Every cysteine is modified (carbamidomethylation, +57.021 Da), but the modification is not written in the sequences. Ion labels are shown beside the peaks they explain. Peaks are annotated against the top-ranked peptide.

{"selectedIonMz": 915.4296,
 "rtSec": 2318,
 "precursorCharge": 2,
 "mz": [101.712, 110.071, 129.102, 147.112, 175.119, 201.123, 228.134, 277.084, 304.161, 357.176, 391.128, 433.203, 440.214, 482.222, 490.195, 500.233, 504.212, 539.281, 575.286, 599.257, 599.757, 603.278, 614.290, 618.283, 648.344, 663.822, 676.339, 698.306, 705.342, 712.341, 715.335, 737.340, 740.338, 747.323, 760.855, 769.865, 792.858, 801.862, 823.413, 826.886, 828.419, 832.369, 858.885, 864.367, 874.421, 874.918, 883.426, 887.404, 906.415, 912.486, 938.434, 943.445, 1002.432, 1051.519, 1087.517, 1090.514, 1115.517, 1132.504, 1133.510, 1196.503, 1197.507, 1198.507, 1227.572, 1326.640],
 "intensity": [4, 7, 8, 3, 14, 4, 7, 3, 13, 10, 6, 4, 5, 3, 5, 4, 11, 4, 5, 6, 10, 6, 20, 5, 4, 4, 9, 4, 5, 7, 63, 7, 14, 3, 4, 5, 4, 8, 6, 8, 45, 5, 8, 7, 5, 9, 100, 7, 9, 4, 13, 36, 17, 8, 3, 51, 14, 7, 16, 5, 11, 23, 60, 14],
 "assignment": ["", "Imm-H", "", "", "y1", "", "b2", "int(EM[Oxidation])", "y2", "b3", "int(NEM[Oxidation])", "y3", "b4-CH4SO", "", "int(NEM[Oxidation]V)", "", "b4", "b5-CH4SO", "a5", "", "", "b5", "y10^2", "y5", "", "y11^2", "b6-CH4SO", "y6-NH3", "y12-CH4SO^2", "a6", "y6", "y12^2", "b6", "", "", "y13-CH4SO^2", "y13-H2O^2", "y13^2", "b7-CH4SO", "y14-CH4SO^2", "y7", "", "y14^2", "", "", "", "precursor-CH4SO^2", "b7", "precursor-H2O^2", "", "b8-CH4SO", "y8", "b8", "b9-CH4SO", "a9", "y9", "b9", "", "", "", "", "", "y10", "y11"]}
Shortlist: {"INEM[Oxidation]VHFDLPGQEER": 0.99}
Modifications: oxidation on M4
Formula: C78H120N22O27S
Theoretical neutral mass: 1828.8414 Da
Precursor error: +1.8 ppm
Share of listed intensity explained: 82%
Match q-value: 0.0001
Taxon: Homo sapiens
Precursor neutral mass: 1828.845 Da
Stretches of unproven order: G11-Q12

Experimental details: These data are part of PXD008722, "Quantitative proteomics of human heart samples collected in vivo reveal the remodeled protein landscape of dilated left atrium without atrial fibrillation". Sample from Homo sapiens. Sample conditions: material: right atrium biopsy; clinical group: mitral valve regurgitation; fraction: 10. The enzyme used for digestion was trypsin. Mass spectrometer: Q Exactive. Fragmentation method: HCD.